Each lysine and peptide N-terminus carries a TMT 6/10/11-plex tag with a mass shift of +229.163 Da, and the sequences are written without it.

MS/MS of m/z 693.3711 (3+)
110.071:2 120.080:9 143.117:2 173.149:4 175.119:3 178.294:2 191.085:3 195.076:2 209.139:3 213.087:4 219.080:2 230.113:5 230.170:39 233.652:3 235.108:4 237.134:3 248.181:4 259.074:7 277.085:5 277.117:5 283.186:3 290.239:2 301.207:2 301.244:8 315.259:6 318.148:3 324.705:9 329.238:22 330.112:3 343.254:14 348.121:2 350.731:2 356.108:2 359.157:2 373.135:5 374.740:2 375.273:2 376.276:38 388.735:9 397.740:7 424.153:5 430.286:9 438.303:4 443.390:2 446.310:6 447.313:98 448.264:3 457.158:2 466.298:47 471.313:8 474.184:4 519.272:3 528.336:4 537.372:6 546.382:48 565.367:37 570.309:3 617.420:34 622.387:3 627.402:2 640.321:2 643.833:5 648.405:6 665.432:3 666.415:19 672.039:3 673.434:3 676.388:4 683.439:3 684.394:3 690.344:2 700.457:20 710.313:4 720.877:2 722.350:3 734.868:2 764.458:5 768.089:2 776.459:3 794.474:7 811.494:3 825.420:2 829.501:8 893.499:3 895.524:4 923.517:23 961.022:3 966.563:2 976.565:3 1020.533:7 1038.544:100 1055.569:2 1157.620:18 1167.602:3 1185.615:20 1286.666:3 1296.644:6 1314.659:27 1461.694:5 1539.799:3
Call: VHVTQEDFEM(ox)AVAK
Estimated probability: 0.99
Elemental formula: C86[13C]8H150N20[15N]2O28S
Calculated mass: 2077.0920 Da
Mass error: -0.2 ppm
Explained intensity: 84%
Bond coverage: 13 of 13
Protein match: 26S proteasome regulatory subunit 8 (PSMC5, A0A8C0Z0G3)
Neutral mass: 2077.091 Da
Order not fixed by the main ion series: none
Interpreted peaks:
ion	m/z
imm(H)	110.07
imm(F)	120.08
int(M(ox)A-CO)	191.09
int(HV-CO)	209.14
int(M(ox)A)	219.08
int(TQ)	230.11
intact tag	230.17
b2++	233.65
int(HV)	237.13
int(EM(ox)-H2O)	259.07
int(EM(ox))	277.09
int(FE)	277.12
b3++	283.19
a1	301.24
int(M(ox)AV)	318.15
b4-H2O++	324.71
b1	329.24
int(EM(ox)A-H2O)	330.11
int(EM(ox)A)	348.12
int(TQE)	359.16
int(QED)	373.14
y1	376.28
b5-H2O++	388.74
b5++	397.74
int(FEM(ox))	424.15
y2-NH3	430.29
a2	438.30
y2	447.31
b2	466.30
int(TQED)	474.18
a3	537.37
y3	546.38
b3	565.37
y4	617.42
b4-H2O	648.41
b4	666.42
parent-CH4SO+++	672.04
y5-CH4SO	700.46
b10-H2O++	722.35
y5	764.46
b5-H2O	776.46
b5	794.47
y6-CH4SO	829.50
y6	893.50
a6	895.52
b6	923.52
y7-CH4SO	976.57
b7-H2O	1020.53
b7	1038.54
a8	1157.62
b8-H2O	1167.60
b8	1185.62
a9	1286.67
b9-H2O	1296.64
b9	1314.66
b10	1461.69

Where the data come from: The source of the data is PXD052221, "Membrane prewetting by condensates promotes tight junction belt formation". The biological material was derived from Canis lupus familiaris. Cleaved with trypsin. Note that the instrument was Orbitrap Fusion Lumos.